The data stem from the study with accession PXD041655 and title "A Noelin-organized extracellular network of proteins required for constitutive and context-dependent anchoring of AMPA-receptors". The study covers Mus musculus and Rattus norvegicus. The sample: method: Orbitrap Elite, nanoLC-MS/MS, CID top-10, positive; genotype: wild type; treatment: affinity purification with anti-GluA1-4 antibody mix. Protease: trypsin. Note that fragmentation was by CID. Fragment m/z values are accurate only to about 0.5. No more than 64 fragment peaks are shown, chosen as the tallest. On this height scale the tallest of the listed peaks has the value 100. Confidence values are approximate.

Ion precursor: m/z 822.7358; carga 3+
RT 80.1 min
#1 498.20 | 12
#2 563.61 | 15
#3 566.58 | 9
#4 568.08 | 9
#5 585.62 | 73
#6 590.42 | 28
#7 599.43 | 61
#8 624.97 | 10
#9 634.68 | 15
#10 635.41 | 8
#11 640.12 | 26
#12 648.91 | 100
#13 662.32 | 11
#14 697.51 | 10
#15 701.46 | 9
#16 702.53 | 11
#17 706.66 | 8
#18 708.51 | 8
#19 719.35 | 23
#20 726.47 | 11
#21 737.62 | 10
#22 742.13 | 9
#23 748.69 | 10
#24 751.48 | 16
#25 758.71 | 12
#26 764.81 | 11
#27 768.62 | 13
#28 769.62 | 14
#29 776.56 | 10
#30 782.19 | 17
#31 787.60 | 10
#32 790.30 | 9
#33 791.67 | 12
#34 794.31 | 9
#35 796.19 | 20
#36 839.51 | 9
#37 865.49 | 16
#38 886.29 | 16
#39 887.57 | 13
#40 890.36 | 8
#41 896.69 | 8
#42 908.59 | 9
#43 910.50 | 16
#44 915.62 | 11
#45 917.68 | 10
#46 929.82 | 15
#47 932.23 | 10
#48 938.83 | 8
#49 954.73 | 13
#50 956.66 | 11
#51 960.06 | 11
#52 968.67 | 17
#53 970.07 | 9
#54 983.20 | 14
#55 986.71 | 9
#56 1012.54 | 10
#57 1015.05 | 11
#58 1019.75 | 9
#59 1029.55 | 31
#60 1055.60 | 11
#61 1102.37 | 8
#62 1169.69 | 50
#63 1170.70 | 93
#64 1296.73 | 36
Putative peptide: RGNAGDC(cam)LANPAVPWGQGVEIER (60%) / RGNAGDC(cam)LANPAVPWGQ(deam)GIDIQR (20%) / other (20%)
The fragments do not clearly separate these candidates.
Interpreted peaks, assuming the first:
m/z 599.43: b12(2+)
m/z 635.41: y11(2+)
m/z 648.91: b13(2+)
m/z 697.51: b14(2+)
m/z 702.53: y6
m/z 776.56: y14(2+)
m/z 887.57: y8
m/z 915.62: b9
m/z 1012.54: b10-NH3
m/z 1029.55: b10
m/z 1055.60: y9-H2O
m/z 1170.70: y10
m/z 1296.73: b13